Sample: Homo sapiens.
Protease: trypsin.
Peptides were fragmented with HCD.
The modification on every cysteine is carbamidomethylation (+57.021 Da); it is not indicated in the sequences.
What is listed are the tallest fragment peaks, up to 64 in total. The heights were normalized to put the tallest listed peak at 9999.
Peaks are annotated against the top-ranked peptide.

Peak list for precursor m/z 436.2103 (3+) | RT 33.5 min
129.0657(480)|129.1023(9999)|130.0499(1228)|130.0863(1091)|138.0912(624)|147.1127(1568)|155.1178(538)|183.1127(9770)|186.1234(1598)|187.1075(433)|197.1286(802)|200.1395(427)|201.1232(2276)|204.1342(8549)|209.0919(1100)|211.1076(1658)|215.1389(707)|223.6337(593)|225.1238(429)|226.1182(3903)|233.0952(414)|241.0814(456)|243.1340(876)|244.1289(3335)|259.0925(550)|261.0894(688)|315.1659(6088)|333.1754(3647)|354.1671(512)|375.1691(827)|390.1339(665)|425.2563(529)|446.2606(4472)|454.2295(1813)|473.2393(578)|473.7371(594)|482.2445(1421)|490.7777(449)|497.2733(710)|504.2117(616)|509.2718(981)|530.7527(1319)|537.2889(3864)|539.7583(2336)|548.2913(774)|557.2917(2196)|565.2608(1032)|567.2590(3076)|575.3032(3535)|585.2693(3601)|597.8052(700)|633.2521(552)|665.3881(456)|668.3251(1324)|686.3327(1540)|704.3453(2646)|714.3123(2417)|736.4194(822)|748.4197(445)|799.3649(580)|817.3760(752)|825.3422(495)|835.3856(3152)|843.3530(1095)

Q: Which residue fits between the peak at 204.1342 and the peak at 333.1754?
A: The residue mass of glutamate (E) is 129.0426, which matches the gap of 129.0412.

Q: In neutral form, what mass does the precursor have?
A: The m/z less the proton mass (1.00728), all multiplied by 3, is 1305.609 Da.

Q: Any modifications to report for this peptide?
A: Yes. What should be reported: deamidation on Q7.

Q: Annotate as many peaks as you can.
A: y1 = 147.1127 | y2 = 204.1342 | y3 = 333.1754 | y4 = 446.2606 | y4²⁺ = 223.6337 | y5 = 575.3032 | y6 = 704.3453 | y7 = 835.3856 | y8²⁺ = 482.2445 | y9²⁺ = 539.7583 | y1-H2O = 129.1023 | y1-NH3 = 130.0863 | y2-H2O = 186.1234 | y2-NH3 = 187.1075 | y3-H2O = 315.1659 | y5-H2O = 557.2917 | y6-H2O = 686.3327 | y7-H2O = 817.3760 | y8-H2O²⁺ = 473.2393 | y9-H2O²⁺ = 530.7527 | b2-H2O = 211.1076 | b4-H2O = 454.2295 | b5-H2O = 585.2693 | b6-H2O = 714.3123 | b7-H2O = 843.3530 | a2 = 201.1232 | Q(deam)L-CO internal = 215.1389 | ME-CO internal = 233.0952 | EQ(deam)-H2O internal = 241.0814 | Q(deam)L internal = 243.1340 | DK internal = 244.1289 | EQ(deam) internal = 259.0925 | ME internal = 261.0894 | DKM internal = 375.1691 | MEQ(deam) internal = 390.1339 | DKME internal = 504.2117 | y8-H2O²⁺+i = 473.7371

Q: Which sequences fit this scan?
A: EVDKMEQ(deam)LEGK [99%]